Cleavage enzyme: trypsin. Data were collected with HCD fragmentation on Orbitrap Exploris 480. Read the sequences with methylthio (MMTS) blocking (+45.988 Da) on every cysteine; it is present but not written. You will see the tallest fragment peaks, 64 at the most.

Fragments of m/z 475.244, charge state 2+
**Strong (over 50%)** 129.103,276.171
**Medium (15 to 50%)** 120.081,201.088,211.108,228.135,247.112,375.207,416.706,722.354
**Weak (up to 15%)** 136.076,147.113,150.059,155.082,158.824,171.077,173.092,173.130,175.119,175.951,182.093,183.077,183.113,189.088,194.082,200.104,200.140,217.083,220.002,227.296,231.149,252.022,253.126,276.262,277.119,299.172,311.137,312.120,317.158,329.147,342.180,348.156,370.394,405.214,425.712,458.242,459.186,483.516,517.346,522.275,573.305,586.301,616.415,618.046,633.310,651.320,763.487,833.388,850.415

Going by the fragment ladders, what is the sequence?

The precursor, m/z 475.244 with charge state 2+, has neutral mass 948.473 Da.

y ions: C-terminus first, starting mass water plus a proton (19.018):
y1 150.059: +131.041 = M
y2 247.112: +97.053 = P
y3 375.207: +128.095 = K
y4 522.275: +147.068 = F
y5 651.320: +129.045 = E
y6 722.354: +71.034 = A
y7 850.415: +128.061 = Q
Between the last y ion and the whole peptide (MH+): 99.07 = V

The b-ion series, read from the N-terminus, with a start of 1.007 (one proton):
b2 228.135: +227.128 = possibly A + R, or L/I + N, or Q + V
b3 299.172: +71.037 = A

The spectrum is assigned to VQAEFKPM, calculated mass 948.474 Da.

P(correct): 99%
Peak annotations:
* 120.081 = Imm-F
* 150.059 = y1
* 173.092 = AE-28 internal
* 183.077 = AE-18 internal
* 200.104 = QA internal
* 200.140 = a2
* 201.088 = AE internal
* 211.108 = b2-17
* 228.135 = b2
* 247.112 = y2
* 253.126 = y4-17^2+
* 276.171 = FK internal
* 277.119 = EF internal
* 299.172 = b3
* 311.137 = QAE-18 internal
* 317.158 = y5-18^2+
* 329.147 = QAE internal
* 348.156 = AEF internal
* 375.207 = y3
* 405.214 = EFK internal
* 416.706 = y7-18^2+
* 425.712 = y7^2+
* 522.275 = y4
* 633.310 = y5-18
* 651.320 = y5
* 722.354 = y6
* 833.388 = y7-17
* 850.415 = y7